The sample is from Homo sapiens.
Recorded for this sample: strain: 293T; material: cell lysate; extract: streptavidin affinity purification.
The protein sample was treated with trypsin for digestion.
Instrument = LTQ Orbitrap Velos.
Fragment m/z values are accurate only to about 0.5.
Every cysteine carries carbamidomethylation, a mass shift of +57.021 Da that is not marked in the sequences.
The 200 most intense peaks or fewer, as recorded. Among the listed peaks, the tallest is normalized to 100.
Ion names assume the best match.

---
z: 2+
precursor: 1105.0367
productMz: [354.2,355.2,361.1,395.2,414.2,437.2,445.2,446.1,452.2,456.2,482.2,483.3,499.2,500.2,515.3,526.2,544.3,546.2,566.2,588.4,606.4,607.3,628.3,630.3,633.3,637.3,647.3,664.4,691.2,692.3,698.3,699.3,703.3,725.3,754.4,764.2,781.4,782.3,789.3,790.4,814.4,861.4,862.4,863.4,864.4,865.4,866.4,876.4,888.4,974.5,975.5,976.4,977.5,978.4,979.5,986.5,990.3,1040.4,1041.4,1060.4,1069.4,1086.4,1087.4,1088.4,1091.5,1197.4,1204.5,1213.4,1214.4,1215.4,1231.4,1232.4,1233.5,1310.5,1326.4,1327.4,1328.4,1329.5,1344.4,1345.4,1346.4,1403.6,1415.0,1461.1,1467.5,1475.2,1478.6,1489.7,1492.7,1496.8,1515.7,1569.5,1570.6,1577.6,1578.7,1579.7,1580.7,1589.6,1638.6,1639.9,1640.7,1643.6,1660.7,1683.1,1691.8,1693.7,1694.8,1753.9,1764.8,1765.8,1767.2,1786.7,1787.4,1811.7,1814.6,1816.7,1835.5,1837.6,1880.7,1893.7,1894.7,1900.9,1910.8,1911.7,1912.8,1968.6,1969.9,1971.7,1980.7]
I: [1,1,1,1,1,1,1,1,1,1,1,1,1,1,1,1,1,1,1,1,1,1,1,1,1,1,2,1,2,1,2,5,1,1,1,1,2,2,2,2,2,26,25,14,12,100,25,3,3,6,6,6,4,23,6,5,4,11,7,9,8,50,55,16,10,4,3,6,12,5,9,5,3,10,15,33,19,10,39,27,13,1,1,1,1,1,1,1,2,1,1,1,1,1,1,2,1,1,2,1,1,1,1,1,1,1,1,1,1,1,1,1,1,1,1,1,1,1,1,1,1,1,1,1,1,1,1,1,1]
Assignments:
865.4: y7
978.4: y8 +I
1091.5: y9 +I
1204.5: y10 +I
1579.7: y13 +SCQ
1231.4: b11
1344.4: b12 +I
699.3: b7-18
1213.4: b11-18
1214.4: b11-17
1326.4: b12-18
1327.4: b12-17
866.4: y7+i
979.5: y8+i
1215.4: b11-17+i
1232.4: b11+i
1328.4: b12-17+i
1345.4: b12+i
1580.7: y13+i
Proposed sequence: NTNDANSCQIIIPQNQVNR[Label:13C(6)15N(4)]
Confidence in the match: 0.90
Other contenders: none
PTMs: a heavy SILAC label on R19
Mass error: +0.3 ppm
Share of listed intensity explained: 47%
Cleavages seen: 5 of 18
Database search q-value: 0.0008
Order not shown by the fragments: N1-N6, S7-Q9, P13-R19